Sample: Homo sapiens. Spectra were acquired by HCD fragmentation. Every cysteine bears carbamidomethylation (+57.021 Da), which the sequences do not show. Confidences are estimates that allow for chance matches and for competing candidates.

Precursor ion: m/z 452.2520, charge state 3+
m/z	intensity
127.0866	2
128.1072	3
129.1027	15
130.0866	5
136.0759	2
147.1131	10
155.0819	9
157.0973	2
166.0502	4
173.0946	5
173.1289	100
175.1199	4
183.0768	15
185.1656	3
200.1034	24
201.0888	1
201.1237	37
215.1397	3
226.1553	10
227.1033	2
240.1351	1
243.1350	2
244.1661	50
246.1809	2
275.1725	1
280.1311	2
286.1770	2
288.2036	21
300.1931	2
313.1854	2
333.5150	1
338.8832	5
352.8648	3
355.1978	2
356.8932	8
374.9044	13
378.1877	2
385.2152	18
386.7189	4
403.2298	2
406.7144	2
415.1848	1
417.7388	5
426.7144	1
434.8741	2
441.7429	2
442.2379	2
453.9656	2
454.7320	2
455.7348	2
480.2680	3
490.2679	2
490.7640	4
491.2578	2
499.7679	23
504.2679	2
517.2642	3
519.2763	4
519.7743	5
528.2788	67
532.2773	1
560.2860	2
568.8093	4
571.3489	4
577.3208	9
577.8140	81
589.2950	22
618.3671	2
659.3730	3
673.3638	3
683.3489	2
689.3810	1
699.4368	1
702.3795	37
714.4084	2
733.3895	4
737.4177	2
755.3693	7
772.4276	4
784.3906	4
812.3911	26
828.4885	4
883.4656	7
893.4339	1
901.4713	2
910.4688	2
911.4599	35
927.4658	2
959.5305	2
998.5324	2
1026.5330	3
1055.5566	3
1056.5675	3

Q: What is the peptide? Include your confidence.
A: SLVGPEVRGSEPK (confidence 99%)

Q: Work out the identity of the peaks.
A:
y1	147.1131
y2	244.1661
y5	517.2642
y6	673.3638
y7	772.4276
y7(2+)	386.7189
y8	901.4713
y9	998.5324
y9(2+)	499.7679
y10	1055.5566
y10(2+)	528.2788
y11(2+)	577.8140
b2	201.1237
b3	300.1931
y1-H2O	129.1027
y1-NH3	130.0866
y2-H2O	226.1553
y3-H2O	355.1978
y8-H2O	883.4656
y9-H2O(2+)	490.7640
y9-NH3(2+)	491.2578
y10-H2O(2+)	519.2763
y11-H2O(2+)	568.8093
a2	173.1289
int(GP-CO)	127.0866
int(GP)	155.0819
int(VG)	157.0973
int(PE)	227.1033
y10-H2O(2+)+i	519.7743
y10+i	1056.5675

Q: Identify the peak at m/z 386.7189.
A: The ion y7(2+) gives the peak at m/z 386.7189; it corresponds to the last 7 residues (VRGSEPK), charge 2+.

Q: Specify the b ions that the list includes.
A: b2 and b3.